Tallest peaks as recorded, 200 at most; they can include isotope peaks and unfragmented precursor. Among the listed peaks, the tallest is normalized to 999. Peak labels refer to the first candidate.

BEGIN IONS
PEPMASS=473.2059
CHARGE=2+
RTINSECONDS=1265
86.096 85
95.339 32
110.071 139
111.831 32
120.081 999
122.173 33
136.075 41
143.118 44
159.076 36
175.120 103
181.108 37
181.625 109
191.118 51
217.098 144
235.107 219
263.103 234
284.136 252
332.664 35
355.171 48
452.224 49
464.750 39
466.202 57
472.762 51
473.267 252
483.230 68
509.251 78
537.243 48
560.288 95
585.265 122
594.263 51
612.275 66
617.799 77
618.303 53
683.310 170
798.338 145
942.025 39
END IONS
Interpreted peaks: 110.071 = imm. H; 120.081 = imm. F; 235.107 = a2+; 263.103 = b2+; 284.136 = y3+; 355.171 = y4+; 466.202 = y5-NH3+; 483.230 = y5+; 594.263 = y6-H2O+; 612.275 = y6+; 683.310 = y7+; 798.338 = y8+
Best candidate: FDAEQAHGA - 99%
PTMs: none
Intensity explained: 59%
Measured neutral mass: 944.397 Da
Cleavage: one end was not made by the enzyme
Order taken from the database: H7-A9

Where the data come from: Sampled organism(s): Arabidopsis thaliana. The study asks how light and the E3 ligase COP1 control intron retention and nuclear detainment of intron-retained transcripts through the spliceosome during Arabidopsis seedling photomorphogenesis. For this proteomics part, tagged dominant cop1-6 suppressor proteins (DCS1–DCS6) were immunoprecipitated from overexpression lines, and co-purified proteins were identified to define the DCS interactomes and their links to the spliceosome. Recorded for this sample: genotype: DCS1 overexpression (YFP tag); treatment: immunoprecipitation bait DCS1 (YFP tag). Cleaved with trypsin. MS/MS on Orbitrap Fusion, fragmentation by HCD.